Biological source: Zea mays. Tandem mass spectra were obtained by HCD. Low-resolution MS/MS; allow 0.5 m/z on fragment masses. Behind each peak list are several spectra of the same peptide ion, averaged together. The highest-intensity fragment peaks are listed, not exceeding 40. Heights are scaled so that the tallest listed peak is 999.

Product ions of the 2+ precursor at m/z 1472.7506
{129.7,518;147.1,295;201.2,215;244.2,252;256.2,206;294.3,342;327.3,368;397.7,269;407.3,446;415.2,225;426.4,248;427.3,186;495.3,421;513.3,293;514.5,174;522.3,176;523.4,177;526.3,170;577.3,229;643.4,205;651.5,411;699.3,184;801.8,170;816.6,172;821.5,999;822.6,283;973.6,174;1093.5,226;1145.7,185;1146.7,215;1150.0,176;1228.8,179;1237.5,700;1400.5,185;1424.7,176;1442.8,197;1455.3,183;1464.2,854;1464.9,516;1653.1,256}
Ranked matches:
#1 ENIDAFTSTPRPLPQEVLDGIEDLFK 90%
Calculated monoisotopic mass: 2943.4866 Da
Bond coverage: 9 of 25
Order not fixed by the main ion series: E1-N2, I3-D4, A5-L13, P14-D19, G20-I21
Matched peaks: y1 at 147.1 | y2 at 294.3 | y3 at 407.3 | y4 at 522.3 | y5 at 651.5 | y7 at 821.5 | y22++ at 1237.5 | b2 at 244.2 | b13 at 1442.8 | b5-NH3 at 526.3 | prec-H2O++ at 1464.2 | y7 isotope at 822.6